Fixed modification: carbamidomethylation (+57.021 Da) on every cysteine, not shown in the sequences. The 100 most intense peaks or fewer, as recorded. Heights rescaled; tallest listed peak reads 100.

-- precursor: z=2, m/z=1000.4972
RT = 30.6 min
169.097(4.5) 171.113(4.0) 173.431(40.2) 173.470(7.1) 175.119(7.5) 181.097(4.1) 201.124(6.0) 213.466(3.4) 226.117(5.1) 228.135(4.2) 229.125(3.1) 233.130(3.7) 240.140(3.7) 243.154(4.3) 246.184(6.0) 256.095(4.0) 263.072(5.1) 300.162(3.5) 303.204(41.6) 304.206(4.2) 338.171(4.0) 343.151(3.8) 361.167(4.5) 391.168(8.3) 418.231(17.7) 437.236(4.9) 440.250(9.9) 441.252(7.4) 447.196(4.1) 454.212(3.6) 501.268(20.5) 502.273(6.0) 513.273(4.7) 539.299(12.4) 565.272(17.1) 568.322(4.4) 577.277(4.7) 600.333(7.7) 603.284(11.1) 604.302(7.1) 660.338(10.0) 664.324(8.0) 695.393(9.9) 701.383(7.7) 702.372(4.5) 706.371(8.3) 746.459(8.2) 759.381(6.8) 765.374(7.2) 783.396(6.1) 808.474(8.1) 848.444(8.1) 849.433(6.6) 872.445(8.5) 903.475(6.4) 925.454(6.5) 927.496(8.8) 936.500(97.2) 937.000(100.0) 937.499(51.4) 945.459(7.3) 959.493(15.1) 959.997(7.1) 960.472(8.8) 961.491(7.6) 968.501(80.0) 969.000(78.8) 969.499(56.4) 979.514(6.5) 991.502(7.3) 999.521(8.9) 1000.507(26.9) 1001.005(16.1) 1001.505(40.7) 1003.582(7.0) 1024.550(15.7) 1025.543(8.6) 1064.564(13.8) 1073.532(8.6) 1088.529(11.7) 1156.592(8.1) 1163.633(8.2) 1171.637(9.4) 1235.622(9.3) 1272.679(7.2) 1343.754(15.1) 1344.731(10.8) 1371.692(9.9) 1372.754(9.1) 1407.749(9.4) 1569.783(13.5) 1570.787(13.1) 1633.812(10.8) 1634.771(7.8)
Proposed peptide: GM(ox)RIEGVLSEFTVM(ox)DGVK (99%)
PTMs: oxidation on M2 and oxidation on M14
Monoisotopic mass: 1998.9754 Da
Precursor error: +2.2 ppm
Share of listed intensity explained: 35%
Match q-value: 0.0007
Protein: DNA-directed RNA polymerase subunit alpha (rpoA, Q8RE44)
Residues: 57-74
Organism: Fusobacterium nucleatum
Measured neutral mass: 1998.980 Da
Ion assignments: 246.184 y2, 303.204 y3, 304.206 y3 13C, 343.151 b3-H2O, 361.167 b3, 418.231 y4, 501.268 y5-CH4SO, 502.273 y5-CH4SO 13C, 565.272 y5, 600.333 y6-CH4SO, 603.284 b5, 664.324 y6, 701.383 y7-CH4SO, 759.381 b7, 765.374 y7, 959.493 b9, 968.501 p-CH4SO++, 969.000 p-CH4SO++ 13C, 969.499 p-CH4SO++ 13C2, 991.502 p-H2O++, 1024.550 b10-CH4SO, 1088.529 b10, 1235.622 b11

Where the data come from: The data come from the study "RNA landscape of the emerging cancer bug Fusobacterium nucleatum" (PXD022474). The sample is from Fusobacterium nucleatum subsp. nucleatum ATCC 23726. The sample: strain: ATCC 23726. Digest: trypsin. Mass spectrometer Orbitrap Fusion, fragmentation HCD.